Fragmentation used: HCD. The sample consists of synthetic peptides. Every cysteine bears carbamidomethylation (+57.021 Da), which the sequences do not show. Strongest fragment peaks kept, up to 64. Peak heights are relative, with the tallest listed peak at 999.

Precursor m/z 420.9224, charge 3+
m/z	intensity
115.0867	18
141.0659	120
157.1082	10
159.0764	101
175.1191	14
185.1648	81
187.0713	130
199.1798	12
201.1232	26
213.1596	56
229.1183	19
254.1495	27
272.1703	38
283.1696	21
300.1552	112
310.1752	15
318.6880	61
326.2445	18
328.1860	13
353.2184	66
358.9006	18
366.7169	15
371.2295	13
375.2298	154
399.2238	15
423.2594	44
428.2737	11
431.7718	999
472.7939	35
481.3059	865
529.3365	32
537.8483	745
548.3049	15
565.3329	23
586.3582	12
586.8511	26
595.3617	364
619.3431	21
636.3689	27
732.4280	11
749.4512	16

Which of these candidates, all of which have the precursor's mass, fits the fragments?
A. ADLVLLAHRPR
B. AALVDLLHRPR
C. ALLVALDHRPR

Option A.

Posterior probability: 99%
What each peak is: 175.1191 = y1 +R, 272.1703 = y2 +P, 428.2737 = y3 +R, 565.3329 = y4 +H, 283.1696 = y4 2+, 636.3689 = y5 +A, 318.6880 = y5 2+, 749.4512 = y6 +L, 375.2298 = y6 2+, 431.7718 = y7 2+ +L, 481.3059 = y8 2+ +V, 537.8483 = y9 2+ +L, 358.9006 = y9 3+, 595.3617 = y10 2+ +D, 187.0713 = b2 +AD, 300.1552 = b3 +L, 399.2238 = b4 +V, 157.1082 = y1-H2O, 548.3049 = y4-NH3, 619.3431 = y5-NH3, 310.1752 = y5-NH3 2+, 732.4280 = y6-NH3, 366.7169 = y6-NH3 2+, 423.2594 = y7-NH3 2+, 472.7939 = y8-NH3 2+, 529.3365 = y9-NH3 2+, 586.3582 = y10-H2O 2+, 586.8511 = y10-NH3 2+, 159.0764 = a2, 371.2295 = a4, 185.1648 = int. LV-CO, 201.1232 = int. DL-CO, 213.1596 = int. LV, 229.1183 = int. DL, 326.2445 = int. LVL, 328.1860 = int. DLV